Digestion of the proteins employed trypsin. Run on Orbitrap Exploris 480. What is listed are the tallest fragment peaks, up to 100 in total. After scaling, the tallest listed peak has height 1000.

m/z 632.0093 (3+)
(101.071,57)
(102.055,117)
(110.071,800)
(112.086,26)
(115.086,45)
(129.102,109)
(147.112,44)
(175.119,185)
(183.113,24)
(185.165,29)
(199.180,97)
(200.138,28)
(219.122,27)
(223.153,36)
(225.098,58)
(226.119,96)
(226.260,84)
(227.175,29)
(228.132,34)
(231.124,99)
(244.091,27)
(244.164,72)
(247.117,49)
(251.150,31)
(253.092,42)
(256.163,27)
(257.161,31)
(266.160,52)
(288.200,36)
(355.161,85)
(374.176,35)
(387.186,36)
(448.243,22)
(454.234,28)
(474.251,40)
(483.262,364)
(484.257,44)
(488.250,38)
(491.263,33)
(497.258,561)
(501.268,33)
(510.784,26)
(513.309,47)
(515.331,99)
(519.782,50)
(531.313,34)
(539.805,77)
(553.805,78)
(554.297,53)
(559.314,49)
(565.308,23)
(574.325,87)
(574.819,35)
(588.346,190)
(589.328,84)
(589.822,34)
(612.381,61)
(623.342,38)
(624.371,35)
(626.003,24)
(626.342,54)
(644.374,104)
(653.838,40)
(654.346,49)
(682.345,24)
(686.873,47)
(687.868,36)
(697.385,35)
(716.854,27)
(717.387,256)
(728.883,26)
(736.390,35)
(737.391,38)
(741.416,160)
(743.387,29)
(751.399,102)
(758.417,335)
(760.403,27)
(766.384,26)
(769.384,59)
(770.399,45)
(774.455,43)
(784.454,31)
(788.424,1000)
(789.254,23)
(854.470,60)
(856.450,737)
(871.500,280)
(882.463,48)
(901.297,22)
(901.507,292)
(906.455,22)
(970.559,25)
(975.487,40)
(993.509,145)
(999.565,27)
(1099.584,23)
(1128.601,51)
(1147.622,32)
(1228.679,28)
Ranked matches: {"GRVSLVEDHIAEGSVAVR": "99%"}
PTMs: none
Calculated mass: 1893.0068 Da
Intensity explained: 55%
Bond coverage: 10 of 17
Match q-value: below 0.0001
Observed mass: 1893.006 Da
Stretches of unproven order: G1-L5, S14-V17
What each peak is: y1 175.119, y6 588.346, y7 717.387, y8 788.424, y9 901.507, y10(2+) 519.782, b5 513.309, b5(2+) 257.161, b6 612.381, b7 741.416, b8 856.450, b9 993.509, b9(2+) 497.258, b10(2+) 553.805, b12(2+) 653.838, b13(2+) 682.345, y10-H2O(2+) 510.784, b9-H2O(2+) 488.250, b14-H2O(2+) 716.854, prec-H2O(3+) 626.003, HI-CO internal 223.153, DH-CO internal 225.098, HI internal 251.150, DH internal 253.092, Imm-E 102.055, Imm-H 110.071, Imm-R-NH3 112.086